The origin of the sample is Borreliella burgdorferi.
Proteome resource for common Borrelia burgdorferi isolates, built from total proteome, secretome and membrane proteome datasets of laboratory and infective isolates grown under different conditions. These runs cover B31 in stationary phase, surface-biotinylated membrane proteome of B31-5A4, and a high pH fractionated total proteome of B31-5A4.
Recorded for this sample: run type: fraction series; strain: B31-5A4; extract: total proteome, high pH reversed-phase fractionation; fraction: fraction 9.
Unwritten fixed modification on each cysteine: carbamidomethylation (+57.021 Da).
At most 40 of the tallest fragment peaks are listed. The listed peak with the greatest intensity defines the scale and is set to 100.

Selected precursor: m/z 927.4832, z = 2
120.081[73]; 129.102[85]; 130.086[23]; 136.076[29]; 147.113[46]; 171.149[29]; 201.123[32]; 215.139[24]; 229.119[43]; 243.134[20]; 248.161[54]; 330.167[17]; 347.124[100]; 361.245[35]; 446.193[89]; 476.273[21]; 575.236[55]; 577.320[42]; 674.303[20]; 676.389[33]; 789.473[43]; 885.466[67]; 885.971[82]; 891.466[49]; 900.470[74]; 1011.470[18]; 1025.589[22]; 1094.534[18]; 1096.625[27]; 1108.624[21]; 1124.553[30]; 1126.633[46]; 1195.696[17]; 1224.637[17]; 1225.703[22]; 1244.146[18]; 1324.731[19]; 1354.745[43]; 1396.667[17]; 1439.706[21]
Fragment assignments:
- 147.113: y1 +K
- 248.161: y2 +T
- 361.245: y3 +I
- 476.273: y4 +N[Deamidated]
- 676.389: y6 +TV
- 789.473: y7 +I
- 215.139: b2 +IT
- 330.167: b3 +N[Deamidated]
- 129.102: y1-H2O
- 130.086: y1-NH3
- 136.076: immonium Y
ID: ITN[Deamidated]ITEYNNITVN[Deamidated]ITK isolated at M+1 - fairly high
PTMs: deamidation on N3 and deamidation on N13 | Elemental formula: C81H133N19O30 | Monoisotopic mass: 1851.9466 Da | Explained intensity: 27%